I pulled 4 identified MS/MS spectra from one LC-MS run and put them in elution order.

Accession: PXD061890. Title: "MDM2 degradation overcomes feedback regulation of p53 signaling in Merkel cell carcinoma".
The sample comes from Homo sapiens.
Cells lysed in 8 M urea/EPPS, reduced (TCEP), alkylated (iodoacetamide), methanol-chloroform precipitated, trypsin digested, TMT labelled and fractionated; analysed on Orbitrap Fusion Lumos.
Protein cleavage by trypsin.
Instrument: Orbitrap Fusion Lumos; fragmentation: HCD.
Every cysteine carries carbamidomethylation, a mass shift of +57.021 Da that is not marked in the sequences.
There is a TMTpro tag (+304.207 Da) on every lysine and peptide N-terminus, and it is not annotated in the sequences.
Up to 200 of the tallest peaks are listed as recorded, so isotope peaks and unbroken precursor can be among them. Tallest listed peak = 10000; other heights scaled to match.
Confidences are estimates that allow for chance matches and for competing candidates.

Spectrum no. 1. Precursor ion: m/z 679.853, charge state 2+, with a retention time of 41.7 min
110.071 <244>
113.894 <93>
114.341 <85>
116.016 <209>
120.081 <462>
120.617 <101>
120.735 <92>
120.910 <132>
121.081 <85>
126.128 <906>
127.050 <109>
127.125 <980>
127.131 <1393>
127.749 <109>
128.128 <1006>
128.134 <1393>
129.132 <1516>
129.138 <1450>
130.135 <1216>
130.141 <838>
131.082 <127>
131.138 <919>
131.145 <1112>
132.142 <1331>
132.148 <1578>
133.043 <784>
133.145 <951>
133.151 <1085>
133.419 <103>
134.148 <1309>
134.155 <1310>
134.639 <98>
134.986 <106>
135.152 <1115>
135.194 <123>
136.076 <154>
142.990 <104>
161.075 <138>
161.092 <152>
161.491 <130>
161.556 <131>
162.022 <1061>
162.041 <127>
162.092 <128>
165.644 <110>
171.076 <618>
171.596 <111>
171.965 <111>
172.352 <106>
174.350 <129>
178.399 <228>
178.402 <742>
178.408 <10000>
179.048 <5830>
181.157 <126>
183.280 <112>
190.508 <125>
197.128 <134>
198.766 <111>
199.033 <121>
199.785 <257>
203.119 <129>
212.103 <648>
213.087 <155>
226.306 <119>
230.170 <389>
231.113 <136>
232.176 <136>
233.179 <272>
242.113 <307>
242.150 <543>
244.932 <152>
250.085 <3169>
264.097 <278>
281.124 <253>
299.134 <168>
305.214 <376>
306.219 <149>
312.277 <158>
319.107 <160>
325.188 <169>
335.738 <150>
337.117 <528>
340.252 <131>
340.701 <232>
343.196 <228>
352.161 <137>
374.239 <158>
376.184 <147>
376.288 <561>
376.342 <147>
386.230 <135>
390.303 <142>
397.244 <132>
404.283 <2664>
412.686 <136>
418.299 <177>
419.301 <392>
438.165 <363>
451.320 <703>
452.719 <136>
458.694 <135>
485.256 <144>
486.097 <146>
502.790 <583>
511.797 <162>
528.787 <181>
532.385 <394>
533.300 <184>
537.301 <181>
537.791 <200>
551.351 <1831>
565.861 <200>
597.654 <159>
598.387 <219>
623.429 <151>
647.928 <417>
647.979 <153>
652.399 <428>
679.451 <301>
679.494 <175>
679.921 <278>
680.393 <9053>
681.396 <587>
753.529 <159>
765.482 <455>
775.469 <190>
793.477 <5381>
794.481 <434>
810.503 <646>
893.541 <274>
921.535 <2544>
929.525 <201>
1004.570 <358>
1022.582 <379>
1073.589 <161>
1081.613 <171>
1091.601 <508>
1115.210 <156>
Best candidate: VFELQTSAC [secure, 99%]
Termini: one end was not made by the enzyme
Annotation: 120.081 F immonium | 126.128 reporter | 127.125 reporter | 127.131 reporter | 128.128 reporter | 128.134 reporter | 129.132 reporter | 129.138 reporter | 130.135 reporter | 130.141 reporter | 131.138 reporter | 131.145 reporter | 132.142 reporter | 132.148 reporter | 133.043 C(cam) immonium | 133.145 reporter | 133.151 reporter | 134.148 reporter | 134.155 reporter | 135.152 reporter | 179.048 y1 | 242.150 internal-LQ | 250.085 y2 | 305.214 tag ion | 306.219 tag ion M+1 | 319.107 y3-18 | 325.188 internal-LQT-18 | 337.117 y3 | 343.196 internal-LQT | 376.288 a1 | 404.283 b1 | 438.165 y4 | 551.351 b2 | 652.399 a3 | 765.482 a4 | 775.469 b4-18 | 793.477 b4 | 794.481 b4 M+1 | 893.541 a5 | 921.535 b5 | 1004.570 b6-18 | 1022.582 b6 | 1091.601 b7-18

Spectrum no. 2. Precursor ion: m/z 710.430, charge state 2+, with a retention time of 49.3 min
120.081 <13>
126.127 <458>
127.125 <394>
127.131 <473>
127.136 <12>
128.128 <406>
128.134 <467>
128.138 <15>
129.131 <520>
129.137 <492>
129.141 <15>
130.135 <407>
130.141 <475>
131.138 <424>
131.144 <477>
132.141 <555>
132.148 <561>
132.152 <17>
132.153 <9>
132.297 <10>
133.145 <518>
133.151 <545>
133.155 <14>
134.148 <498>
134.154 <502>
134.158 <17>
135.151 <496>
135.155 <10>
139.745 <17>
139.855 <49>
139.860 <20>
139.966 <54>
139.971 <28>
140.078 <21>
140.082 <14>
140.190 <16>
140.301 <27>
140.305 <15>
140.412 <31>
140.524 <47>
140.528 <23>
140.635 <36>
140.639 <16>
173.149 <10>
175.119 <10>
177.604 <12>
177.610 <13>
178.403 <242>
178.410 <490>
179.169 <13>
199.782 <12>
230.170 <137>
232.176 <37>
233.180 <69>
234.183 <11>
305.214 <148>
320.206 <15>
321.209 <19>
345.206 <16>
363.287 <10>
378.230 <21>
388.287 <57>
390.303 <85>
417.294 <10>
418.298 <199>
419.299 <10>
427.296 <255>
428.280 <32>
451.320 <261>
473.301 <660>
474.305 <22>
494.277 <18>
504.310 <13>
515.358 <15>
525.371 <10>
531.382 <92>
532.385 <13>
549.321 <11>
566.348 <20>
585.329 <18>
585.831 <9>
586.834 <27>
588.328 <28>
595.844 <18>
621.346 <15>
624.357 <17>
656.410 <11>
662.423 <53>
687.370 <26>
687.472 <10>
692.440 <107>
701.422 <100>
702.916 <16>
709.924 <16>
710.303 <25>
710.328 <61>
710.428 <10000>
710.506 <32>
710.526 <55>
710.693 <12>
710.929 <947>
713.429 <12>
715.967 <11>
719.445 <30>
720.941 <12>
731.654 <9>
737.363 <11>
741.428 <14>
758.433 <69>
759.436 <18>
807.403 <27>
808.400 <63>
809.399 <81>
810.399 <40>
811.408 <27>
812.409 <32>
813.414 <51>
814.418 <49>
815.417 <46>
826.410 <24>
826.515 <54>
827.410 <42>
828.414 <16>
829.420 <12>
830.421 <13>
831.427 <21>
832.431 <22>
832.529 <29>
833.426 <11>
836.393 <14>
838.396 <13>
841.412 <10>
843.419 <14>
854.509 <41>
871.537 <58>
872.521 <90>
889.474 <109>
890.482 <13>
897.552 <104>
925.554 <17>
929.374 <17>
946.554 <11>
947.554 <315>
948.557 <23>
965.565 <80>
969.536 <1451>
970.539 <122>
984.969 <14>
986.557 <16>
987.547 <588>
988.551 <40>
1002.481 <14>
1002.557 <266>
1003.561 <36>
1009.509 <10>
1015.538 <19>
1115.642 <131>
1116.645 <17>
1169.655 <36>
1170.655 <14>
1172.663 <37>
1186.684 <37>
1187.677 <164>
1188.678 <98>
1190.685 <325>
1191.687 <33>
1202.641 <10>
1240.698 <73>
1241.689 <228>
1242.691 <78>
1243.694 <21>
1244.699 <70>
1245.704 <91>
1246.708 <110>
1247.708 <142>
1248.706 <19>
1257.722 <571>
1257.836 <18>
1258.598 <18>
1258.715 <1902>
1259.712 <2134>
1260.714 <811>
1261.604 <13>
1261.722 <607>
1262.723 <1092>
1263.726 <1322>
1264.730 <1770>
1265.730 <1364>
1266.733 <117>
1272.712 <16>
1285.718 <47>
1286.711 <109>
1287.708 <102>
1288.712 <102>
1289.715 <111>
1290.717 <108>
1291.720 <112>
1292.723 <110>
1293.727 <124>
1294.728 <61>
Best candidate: IIMGLDK plus a sodium ion in place of a proton (+21.982 Da), site not determined [probable, 90%]
Annotation: 126.127 reporter | 127.125 reporter | 127.131 reporter | 127.136 reporter | 128.128 reporter | 128.134 reporter | 128.138 reporter | 129.131 reporter | 129.137 reporter | 129.141 reporter | 130.135 reporter | 130.141 reporter | 131.138 reporter | 131.144 reporter | 132.141 reporter | 132.148 reporter | 132.152 reporter | 132.153 reporter | 133.145 reporter | 133.151 reporter | 133.155 reporter | 134.148 reporter | 134.154 reporter | 134.158 reporter | 135.151 reporter | 135.155 reporter | 305.214 tag ion | 390.303 a1 | 418.298 b1 | 419.299 b1 M+1 | 451.320 y1 | 531.382 b2 | 532.385 b2 M+1 | 588.328 y2 | 662.423 b3 | 710.428 prec^2+ | 719.445 b4 | 758.433 y4 | 759.436 y4 M+1 | 832.529 b5 | 889.474 y5 | 890.482 y5 M+1 | 969.536 b6 | 970.539 b6 M+1 | 1002.557 y6 | 1003.561 y6 M+1

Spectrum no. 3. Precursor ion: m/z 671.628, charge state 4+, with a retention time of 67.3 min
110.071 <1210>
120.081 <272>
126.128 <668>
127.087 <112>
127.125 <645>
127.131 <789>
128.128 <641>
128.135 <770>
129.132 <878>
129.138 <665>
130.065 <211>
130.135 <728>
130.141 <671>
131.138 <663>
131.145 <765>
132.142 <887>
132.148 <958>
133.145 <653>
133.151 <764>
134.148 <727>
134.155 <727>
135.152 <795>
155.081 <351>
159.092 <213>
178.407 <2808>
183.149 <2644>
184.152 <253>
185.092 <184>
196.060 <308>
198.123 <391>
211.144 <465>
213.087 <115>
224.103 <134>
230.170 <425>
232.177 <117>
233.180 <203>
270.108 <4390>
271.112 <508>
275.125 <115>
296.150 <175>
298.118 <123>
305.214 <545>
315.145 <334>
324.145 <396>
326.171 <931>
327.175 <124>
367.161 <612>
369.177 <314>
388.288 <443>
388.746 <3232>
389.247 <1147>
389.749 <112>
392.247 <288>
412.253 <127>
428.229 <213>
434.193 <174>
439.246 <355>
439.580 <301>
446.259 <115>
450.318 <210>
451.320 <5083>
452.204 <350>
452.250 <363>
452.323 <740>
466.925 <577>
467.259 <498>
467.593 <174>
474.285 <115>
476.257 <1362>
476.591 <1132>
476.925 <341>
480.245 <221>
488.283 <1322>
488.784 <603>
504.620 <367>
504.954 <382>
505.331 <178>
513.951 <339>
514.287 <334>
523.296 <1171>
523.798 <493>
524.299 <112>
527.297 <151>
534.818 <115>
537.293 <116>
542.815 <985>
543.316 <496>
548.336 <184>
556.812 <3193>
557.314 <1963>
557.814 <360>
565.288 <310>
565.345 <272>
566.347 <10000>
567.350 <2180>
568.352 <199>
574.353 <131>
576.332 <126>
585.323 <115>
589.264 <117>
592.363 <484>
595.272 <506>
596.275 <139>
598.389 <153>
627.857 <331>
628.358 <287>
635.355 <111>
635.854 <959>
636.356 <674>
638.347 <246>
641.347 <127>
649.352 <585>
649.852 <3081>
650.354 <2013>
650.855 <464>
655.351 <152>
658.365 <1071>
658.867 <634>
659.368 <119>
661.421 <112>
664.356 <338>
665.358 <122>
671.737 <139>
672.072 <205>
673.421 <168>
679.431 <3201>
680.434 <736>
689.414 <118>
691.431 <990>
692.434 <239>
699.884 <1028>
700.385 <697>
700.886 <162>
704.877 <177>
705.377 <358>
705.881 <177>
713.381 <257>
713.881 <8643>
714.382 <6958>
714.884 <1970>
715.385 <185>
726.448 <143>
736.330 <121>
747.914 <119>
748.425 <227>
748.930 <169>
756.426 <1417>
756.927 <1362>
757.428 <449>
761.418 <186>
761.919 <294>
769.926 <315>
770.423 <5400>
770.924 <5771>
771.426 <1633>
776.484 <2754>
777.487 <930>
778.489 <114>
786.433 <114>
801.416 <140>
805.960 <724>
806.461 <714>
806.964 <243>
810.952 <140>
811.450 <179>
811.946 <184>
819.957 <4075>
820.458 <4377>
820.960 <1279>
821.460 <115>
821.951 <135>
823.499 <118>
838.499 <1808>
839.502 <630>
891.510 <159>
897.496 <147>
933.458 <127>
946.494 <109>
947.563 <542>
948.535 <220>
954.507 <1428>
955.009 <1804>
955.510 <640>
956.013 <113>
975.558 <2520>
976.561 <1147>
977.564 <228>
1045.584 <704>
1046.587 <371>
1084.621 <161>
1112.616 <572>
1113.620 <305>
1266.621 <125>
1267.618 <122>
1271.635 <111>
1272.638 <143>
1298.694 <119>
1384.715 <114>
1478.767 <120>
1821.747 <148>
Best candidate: SLSVFHHWQIVPGDPLDK [secure, 99%]
Termini: one end was not made by the enzyme
Annotation: 110.071 H immonium | 120.081 F immonium | 126.128 reporter | 127.087 internal-PG-28 | 127.125 reporter | 127.131 reporter | 128.128 reporter | 128.135 reporter | 129.132 reporter | 129.138 reporter | 130.135 reporter | 130.141 reporter | 131.138 reporter | 131.145 reporter | 132.142 reporter | 132.148 reporter | 133.145 reporter | 133.151 reporter | 134.148 reporter | 134.155 reporter | 135.152 reporter | 155.081 internal-PG | 159.092 W immonium | 183.149 internal-PL-28 | 184.152 internal-PL-28 M+1 | 185.092 internal-DP-28 | 211.144 internal-PL | 213.087 internal-DP | 270.108 internal-PGD | 271.112 internal-PGD M+1 | 275.125 internal-HH | 296.150 internal-HW-28 | 305.214 tag ion | 315.145 internal-WQ | 324.145 internal-HW | 326.171 internal-DPL | 327.175 internal-DPL M+1 | 367.161 internal-PGDP | 369.177 internal-VPGD | 388.746 y4^2+ | 389.247 y4^2+ M+1 | 389.749 y4^2+ M+2 | 392.247 b1 | 428.229 internal-WQI | 446.259 y5^2+ | 451.320 y1 | 452.204 internal-HWQ | 452.323 y1 M+1 | 476.257 b9^3+ | 476.591 b9^3+ M+1 | 476.925 b9^3+ M+2 | 480.245 internal-PGDPL | 488.283 b6^2+ | 488.784 b6^2+ M+1 | 505.331 b2 | 513.951 b10^3+ | 514.287 b10^3+ M+1 | 523.296 y7^2+ | 523.798 y7^2+ M+1 | 524.299 y7^2+ M+2 | 527.297 internal-WQIV | 548.336 y2-18 | 556.812 b7^2+ | 557.314 b7^2+ M+1 | 557.814 b7^2+ M+2 | 565.288 internal-HWQI | 566.347 y2 | 567.350 y2 M+1 | 568.352 y2 M+2 | 574.353 b3-18 | 589.264 internal-HHWQ | 592.363 b3 | 595.272 internal-PGDPLD | 596.275 internal-PGDPLD M+1 | 649.852 b8^2+ | 650.354 b8^2+ M+1 | 650.855 b8^2+ M+2 | 661.421 y3-18 | 673.421 b4-18 | 679.431 y3 | 680.434 y3 M+1 | 691.431 b4 | 692.434 b4 M+1 | 704.877 b9-18^2+ | 713.881 b9^2+ | 714.382 b9^2+ M+1 | 714.884 b9^2+ M+2 | 715.385 b9^2+ M+3 | 761.418 b10-18^2+ | 761.919 b10-18^2+ M+1 | 770.423 b10^2+ | 770.924 b10^2+ M+1 | 771.426 b10^2+ M+2 | 776.484 y4 | 777.487 y4 M+1 | 778.489 y4 M+2 | 810.952 b11-18^2+ | 811.450 b11-17^2+ | 811.946 b11-17^2+ M+1 | 819.957 b11^2+ | 820.458 b11^2+ M+1 | 820.960 b11^2+ M+2 | 821.460 b11^2+ M+3 | 838.499 b5 | 839.502 b5 M+1 | 891.510 y5 | 947.563 a6 | 948.535 y6 | 954.507 b14^2+ | 955.009 b14^2+ M+1 | 955.510 b14^2+ M+2 | 956.013 b14^2+ M+3 | 975.558 b6 | 976.561 b6 M+1 | 977.564 b6 M+2 | 1045.584 y7 | 1046.587 y7 M+1 | 1084.621 a7 | 1112.616 b7 | 1113.620 b7 M+1 | 1298.694 b8

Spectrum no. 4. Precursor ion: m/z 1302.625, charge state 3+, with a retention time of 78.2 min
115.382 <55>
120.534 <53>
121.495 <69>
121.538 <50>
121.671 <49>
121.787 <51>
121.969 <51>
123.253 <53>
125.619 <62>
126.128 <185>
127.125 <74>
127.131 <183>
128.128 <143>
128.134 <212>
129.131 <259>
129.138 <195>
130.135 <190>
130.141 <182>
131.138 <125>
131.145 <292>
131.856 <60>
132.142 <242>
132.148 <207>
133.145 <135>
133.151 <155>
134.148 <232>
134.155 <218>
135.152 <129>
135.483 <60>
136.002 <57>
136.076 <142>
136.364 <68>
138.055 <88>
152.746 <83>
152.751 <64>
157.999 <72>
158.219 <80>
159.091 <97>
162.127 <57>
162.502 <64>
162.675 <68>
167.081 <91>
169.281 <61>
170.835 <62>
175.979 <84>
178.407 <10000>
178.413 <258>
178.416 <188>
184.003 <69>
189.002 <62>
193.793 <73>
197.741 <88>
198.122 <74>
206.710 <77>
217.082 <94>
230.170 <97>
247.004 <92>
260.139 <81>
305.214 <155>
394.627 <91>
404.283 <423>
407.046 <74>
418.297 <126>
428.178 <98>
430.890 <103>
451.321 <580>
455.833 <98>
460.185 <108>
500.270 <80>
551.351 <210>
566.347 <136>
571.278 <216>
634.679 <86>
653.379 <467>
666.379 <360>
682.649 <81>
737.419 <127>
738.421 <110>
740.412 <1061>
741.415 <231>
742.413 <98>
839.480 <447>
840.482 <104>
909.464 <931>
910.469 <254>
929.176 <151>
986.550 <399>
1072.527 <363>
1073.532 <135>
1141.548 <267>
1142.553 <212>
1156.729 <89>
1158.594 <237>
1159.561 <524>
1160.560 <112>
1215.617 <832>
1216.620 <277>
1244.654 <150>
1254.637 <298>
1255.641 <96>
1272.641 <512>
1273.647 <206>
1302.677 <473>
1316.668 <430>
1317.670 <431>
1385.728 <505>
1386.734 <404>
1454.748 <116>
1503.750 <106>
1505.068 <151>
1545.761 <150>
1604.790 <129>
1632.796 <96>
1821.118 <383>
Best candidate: VFDAGDYSLLCSGPSENGQTWTGGDFVSSDK selected as M+1 [probable, 95%]
Annotation: 126.128 reporter | 127.125 reporter | 127.131 reporter | 128.128 reporter | 128.134 reporter | 129.131 reporter | 129.138 reporter | 130.135 reporter | 130.141 reporter | 131.138 reporter | 131.145 reporter | 132.142 reporter | 132.148 reporter | 133.145 reporter | 133.151 reporter | 134.148 reporter | 134.155 reporter | 135.152 reporter | 136.076 Y immonium | 159.091 W immonium | 217.082 internal-SE | 305.214 tag ion | 404.283 b1 | 428.178 internal-PSEN | 451.321 y1 | 551.351 b2 | 566.347 y2 | 653.379 y3 | 666.379 b3 | 737.419 b4 | 738.421 b4 M+1 | 740.412 y4 | 741.415 y4 M+1 | 742.413 y4 M+2 | 839.480 y5 | 840.482 y5 M+1 | 909.464 b6 | 910.469 b6 M+1 | 986.550 y6 | 1072.527 b7 | 1073.532 b7 M+1 | 1141.548 b8-18 | 1142.553 b8-18 M+1 | 1158.594 y8 | 1159.561 b8 | 1160.560 b8 M+1 | 1215.617 y9 | 1216.620 y9 M+1 | 1244.654 a9 | 1254.637 b9-18 | 1255.641 b9-18 M+1 | 1272.641 b9 | 1273.647 b9 M+1 | 1316.668 y10 | 1317.670 y10 M+1 | 1385.728 b10 | 1386.734 b10 M+1 | 1545.761 b11 | 1604.790 a12 | 1632.796 b12